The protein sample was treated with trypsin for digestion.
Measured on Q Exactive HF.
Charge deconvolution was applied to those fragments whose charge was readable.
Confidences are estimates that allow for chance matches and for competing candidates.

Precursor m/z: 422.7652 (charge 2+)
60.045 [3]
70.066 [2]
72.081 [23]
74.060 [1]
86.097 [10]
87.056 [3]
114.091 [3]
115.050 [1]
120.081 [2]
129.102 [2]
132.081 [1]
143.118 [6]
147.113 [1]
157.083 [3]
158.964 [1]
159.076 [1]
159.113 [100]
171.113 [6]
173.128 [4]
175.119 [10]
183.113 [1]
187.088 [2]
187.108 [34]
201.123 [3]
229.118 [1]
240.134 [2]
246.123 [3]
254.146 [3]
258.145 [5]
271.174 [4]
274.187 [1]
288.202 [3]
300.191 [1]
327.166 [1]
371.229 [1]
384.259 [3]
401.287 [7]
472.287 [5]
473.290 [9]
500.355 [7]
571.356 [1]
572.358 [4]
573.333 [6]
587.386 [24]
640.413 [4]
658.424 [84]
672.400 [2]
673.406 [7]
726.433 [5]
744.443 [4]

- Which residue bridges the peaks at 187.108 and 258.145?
  The interval measures 71.037 and matches alanine (A), residue mass 71.037.

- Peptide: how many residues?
  The peptide has 8 residues.

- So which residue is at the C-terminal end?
  It is arginine (R).

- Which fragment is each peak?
  y1 +R (175.119); y2 +L (288.202); y3 +L (401.287); y4 +V (500.355); y5 +S (587.386); y6 +A (658.424); b2 +SV (187.108); b3 +A (258.145); y2-NH3 (271.174); y3-NH3 (384.259); y6-H2O (640.413); b3-H2O (240.134); b4-H2O (327.166); a1 (60.045); a2 (159.113); internal VA-CO (143.118); internal AS (159.076); internal VA (171.113); internal SVL (300.191); internal ASVL (371.229); immonium V (72.081); immonium L/I (86.097)

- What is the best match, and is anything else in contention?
  1) SVASVLLR: secure

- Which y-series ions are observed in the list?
  y1, y2, y3, y4, y5 and y6.

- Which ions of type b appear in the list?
  b2 and b3.